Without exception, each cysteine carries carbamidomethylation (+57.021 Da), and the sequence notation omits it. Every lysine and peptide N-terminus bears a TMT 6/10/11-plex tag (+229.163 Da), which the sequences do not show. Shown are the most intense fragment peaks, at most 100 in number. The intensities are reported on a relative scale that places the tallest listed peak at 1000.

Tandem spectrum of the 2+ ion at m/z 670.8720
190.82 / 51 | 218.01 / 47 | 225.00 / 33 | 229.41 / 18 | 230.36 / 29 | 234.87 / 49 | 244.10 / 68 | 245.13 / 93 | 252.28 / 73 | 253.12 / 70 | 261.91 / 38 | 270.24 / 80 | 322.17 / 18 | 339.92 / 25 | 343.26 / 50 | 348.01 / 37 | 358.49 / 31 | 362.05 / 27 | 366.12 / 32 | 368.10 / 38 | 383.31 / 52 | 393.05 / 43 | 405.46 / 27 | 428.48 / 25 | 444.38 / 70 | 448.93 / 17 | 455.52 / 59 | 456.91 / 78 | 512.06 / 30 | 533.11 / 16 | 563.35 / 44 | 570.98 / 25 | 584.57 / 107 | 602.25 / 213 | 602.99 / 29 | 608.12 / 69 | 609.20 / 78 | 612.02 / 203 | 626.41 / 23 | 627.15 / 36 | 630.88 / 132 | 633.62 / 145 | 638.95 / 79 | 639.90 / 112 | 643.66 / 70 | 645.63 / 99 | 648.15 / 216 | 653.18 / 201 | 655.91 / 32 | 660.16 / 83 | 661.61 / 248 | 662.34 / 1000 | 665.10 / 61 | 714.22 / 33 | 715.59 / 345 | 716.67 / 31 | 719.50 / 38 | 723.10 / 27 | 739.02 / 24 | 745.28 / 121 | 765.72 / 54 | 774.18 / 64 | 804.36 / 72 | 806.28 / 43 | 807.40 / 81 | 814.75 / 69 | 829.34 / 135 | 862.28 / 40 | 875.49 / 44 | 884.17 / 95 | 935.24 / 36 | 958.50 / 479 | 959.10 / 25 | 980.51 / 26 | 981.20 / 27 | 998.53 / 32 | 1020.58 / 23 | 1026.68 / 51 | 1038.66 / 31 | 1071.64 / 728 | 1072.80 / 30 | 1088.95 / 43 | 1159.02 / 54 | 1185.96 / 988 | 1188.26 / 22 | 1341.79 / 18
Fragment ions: 270.24 -> y2; 343.26 -> b1; 366.12 -> y3-NH3; 383.31 -> y3; 444.38 -> b2; 584.57 -> b4-H2O; 602.25 -> b4; 609.20 -> y5-NH3; 626.41 -> y5; 662.34 -> p-H2O++; 715.59 -> b5; 716.67 -> b5 iso1; 829.34 -> b6; 958.50 -> b7; 980.51 -> y9-H2O; 998.53 -> y9; 1071.64 -> b8; 1072.80 -> b8 iso1; 1185.96 -> b9
Interpretation: LTSAINELNH [high]
Mass error: -0.3 ppm | Cleavages seen: 8 of 9 | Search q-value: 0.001 | Neutral mass: 1339.729 Da | Termini: one end was not made by the enzyme | Order not fixed by the main ion series: S3-A4

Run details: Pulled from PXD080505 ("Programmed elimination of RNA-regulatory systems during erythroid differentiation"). Species listed for the study: Homo sapiens and Mus musculus. The study asks how the CTLH (GID) ubiquitin ligase complex, directed by YPEL5, eliminates RNA-regulatory proteins during late erythropoiesis. These runs are the 12 basic reversed-phase fractions of one TMT-multiplexed proteomics experiment on sorted blood reticulocytes, apparently comparing mice deficient in UBE2H or MAEA (CTLH pathway components) with controls. Sorted reticulocytes lysed in urea, reduced/alkylated, chloroform-methanol precipitated, Trypsin/LysC digested, TMT labeled, pooled, basic pH reversed-phase fractionated (12 fractions), nanoLC on Accucore C18, Orbitrap Lumos/Ascend with FAIMS in SPS-MS3 mode. Experimental condition: material: sorted blood reticulocytes; method: TMT multiplexed, SPS-MS3 with FAIMS; fraction: BPRP fraction 05. The proteins were cleaved with trypsin. Method used for fragmentation: CID. Fragment tolerance: 0.5 m/z.